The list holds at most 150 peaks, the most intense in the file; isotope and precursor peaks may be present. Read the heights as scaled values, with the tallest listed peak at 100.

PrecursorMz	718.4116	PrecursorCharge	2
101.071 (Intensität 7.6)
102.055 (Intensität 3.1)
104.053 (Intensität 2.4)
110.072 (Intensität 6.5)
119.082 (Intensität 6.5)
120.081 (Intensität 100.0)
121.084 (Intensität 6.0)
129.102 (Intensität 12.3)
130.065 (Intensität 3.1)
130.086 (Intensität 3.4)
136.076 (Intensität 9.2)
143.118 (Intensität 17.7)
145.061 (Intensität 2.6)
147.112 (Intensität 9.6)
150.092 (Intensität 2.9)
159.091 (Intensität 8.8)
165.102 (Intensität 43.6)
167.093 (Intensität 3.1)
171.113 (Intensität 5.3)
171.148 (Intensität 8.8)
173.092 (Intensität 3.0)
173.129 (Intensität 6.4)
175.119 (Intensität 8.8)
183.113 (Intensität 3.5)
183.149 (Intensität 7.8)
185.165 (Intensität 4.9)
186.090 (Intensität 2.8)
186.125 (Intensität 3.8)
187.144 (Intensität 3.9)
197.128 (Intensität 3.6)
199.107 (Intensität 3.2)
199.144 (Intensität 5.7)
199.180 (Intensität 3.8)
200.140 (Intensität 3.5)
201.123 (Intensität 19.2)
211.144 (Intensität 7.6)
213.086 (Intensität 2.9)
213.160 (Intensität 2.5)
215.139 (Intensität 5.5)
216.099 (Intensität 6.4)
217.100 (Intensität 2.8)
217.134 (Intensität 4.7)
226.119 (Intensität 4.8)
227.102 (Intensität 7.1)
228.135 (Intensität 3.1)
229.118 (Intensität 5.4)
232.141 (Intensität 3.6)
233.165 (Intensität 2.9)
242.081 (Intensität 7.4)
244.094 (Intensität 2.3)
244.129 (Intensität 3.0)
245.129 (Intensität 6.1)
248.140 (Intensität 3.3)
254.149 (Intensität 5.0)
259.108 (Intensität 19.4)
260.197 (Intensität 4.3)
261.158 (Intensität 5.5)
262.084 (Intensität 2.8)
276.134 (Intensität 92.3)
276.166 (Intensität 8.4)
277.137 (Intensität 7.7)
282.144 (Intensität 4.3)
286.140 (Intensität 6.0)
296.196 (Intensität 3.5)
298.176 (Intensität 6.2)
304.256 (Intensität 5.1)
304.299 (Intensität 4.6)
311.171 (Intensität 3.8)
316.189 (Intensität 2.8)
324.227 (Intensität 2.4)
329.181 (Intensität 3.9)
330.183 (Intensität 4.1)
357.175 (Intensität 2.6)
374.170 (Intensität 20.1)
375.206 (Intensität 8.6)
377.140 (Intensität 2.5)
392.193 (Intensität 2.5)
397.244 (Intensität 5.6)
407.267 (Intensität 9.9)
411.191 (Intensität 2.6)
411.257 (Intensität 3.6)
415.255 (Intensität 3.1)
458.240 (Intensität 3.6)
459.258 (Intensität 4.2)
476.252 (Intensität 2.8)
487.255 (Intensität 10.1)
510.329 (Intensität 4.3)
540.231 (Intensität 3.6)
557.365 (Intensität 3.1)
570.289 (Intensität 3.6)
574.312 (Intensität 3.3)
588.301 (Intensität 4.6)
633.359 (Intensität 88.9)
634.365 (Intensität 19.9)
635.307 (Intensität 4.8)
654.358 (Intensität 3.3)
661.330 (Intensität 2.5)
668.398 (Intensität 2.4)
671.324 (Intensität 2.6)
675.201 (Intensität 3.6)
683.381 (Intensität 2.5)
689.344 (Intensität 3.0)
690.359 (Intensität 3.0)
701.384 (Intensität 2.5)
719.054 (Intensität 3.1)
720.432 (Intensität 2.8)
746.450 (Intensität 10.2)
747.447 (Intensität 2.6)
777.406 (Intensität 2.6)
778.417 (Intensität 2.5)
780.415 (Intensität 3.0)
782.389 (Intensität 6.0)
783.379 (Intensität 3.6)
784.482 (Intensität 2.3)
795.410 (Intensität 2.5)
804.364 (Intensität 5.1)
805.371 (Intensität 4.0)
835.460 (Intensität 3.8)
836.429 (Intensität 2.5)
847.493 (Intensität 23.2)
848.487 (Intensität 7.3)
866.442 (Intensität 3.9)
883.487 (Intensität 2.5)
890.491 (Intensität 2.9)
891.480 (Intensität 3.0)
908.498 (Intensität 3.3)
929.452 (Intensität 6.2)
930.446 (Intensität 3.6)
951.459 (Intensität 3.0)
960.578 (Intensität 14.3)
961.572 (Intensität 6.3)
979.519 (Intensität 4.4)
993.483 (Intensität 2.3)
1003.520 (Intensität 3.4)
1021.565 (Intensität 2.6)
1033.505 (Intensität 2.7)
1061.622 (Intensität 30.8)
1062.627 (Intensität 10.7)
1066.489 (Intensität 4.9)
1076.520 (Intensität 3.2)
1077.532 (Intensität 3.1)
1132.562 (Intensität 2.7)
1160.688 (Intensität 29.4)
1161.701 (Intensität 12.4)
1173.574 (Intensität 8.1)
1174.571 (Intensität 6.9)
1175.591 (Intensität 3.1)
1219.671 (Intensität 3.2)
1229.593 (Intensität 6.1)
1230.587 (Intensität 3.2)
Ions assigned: 147.112 = y1 +K; 260.197 = y2 +I; 407.267 = y3 +F; 633.359 = y5 +PE; 746.450 = y6 +I; 847.493 = y7 +T; 960.578 = y8 +L; 1061.622 = y9 +T; 1160.688 = y10 +V; 276.134 = b2 +FQ; 375.206 = b3 +V; 476.252 = b4 +T; 129.102 = y1-H2O; 130.086 = y1-NH3; 259.108 = b2-NH3; 458.240 = b4-H2O; 883.487 = b8-NH3; 248.140 = a2; 173.129 = VT-CO internal; 183.113 = VT-H2O internal; 183.149 = IP-CO internal; 187.144 = TL-CO internal; 197.128 = TL-H2O internal; 199.107 = PE-CO internal; 200.140 = QV-CO internal; 201.123 = VT internal; 211.144 = IP internal; 215.139 = TL internal; 227.102 = PE internal; 228.135 = QV internal; 233.165 = FI-CO internal; 261.158 = FI internal; 298.176 = TLT-H2O internal; 311.171 = QVT-H2O internal; 316.189 = TLT internal; 329.181 = QVT internal; 374.170 = PEF internal; 415.255 = VTLT internal; 487.255 = IPEF internal; 101.071 = Q immonium; 102.055 = E immonium; 120.081 = F immonium; 121.084 = F immonium 13C; 277.137 = b2 13C; 634.365 = y5 13C; 747.447 = y6 13C; 1062.627 = y9 13C; 1161.701 = y10 13C
Suggested sequence: FQVTLTIPEFIK
Estimated confidence: confident
Calculated monoisotopic mass: 1434.8123 Da; Error: -2.5 ppm; Share of listed intensity explained: 59%; Backbone bonds with an ion: 9 of 11
Apparently also in the isolation window: GLDISNVTHVINFDLPTNIDDYVHR (4+), giving 171.113 = b2; 175.119 = y1; 286.140 = b3; 574.312 = y4; 804.364 = y6; 1229.593 = y10

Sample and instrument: The sample was prepared from Toxoplasma gondii GT1. Proteins were digested with trypsin. The measurements were made on Q Exactive.